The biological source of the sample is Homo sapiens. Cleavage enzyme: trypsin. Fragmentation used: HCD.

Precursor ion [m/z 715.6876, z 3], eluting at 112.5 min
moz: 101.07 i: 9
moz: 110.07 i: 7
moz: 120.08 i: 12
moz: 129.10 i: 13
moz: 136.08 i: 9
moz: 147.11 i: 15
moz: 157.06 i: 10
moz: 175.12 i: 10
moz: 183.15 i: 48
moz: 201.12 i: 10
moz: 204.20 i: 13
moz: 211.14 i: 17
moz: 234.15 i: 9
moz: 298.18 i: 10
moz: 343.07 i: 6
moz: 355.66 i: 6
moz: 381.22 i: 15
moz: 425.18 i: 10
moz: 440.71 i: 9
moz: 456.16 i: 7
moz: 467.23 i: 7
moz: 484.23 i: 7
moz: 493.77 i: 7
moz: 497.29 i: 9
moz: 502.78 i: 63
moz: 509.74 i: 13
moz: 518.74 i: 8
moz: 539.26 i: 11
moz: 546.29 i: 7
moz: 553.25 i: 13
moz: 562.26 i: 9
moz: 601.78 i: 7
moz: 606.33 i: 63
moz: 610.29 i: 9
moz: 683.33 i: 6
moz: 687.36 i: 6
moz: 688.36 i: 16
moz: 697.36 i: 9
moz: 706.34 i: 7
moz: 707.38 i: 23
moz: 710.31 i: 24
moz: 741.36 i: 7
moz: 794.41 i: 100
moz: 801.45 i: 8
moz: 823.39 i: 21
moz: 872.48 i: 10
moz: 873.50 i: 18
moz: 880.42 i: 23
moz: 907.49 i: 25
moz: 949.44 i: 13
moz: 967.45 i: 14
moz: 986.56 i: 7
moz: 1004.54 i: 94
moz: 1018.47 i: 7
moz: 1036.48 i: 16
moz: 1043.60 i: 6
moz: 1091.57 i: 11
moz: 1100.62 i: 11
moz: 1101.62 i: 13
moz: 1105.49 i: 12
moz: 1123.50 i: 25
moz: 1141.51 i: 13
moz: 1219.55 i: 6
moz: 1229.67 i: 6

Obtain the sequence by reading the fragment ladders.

The precursor m/z of 715.6876 at charge 3+ translates to a neutral mass of 2144.041 Da.

We read the y series from the C-terminus, starting from water plus a proton (19.018):
y1 147.11: +128.09 = K
y2 234.15: +87.04 = S
y3 381.22: +147.07 = F
y5 606.33: +225.11 = possibly P + Q (order not shown)
y6 707.38: +101.05 = T
y7 794.41: +87.03 = S
y8 907.49: +113.08 = L/I
y9 1004.54: +97.05 = P
y10 1091.57: +87.03 = S
Between the last y ion and the whole peptide (MH+): 1053.48 = residues left unassigned

b ladder, read from the N-terminal end, beginning with a proton (1.007):
b? 467.23: +466.22 = residues left unassigned
b? 710.31: +243.08 = possibly D + Q, or E + N (order not shown)
b? 823.39: +113.08 = L/I
b? 880.42: +57.03 = G
b? 967.45: +87.03 = S
b? 1141.51: +174.06 = perhaps S + S

Joining the ladders at b 967.45 and y 1091.57: 87.04 = S

Sequence with mass gaps: [466.22][243.08]LGSSSPLST[225.11]FSK. Any L could be I.

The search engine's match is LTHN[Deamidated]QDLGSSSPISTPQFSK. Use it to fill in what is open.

The gap of 466.22 is LTHN[Deamidated], calculated 466.218.
The gap of 243.08 is QD, calculated 243.086.
The gap of 225.11 is PQ, calculated 225.111.
The whole peptide comes to 2144.039 Da, against 2144.041 measured.

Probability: 0.90
Peak assignments: 101.07 = immonium Q; 110.07 = immonium H; 120.08 = immonium F; 129.10 = y1-H2O; 147.11 = y1; 183.15 = internal-PI-CO; 201.12 = internal-IS; 211.14 = internal-PI; 234.15 = y2; 298.18 = internal-SPI; 355.66 = b6^2+; 381.22 = y3; 440.71 = b8^2+; 467.23 = b4; 484.23 = b9^2+; 493.77 = y9-H2O^2+; 502.78 = y9^2+; 518.74 = b10-H2O^2+; 546.29 = y10^2+; 562.26 = b11-H2O^2+; 606.33 = y5; 707.38 = y6; 710.31 = b6; 794.41 = y7; 823.39 = b7; 880.42 = b8; 907.49 = y8; 949.44 = b9-H2O; 967.45 = b9; 1004.54 = y9; 1036.48 = b10-H2O; 1091.57 = y10; 1123.50 = b11-H2O; 1141.51 = b11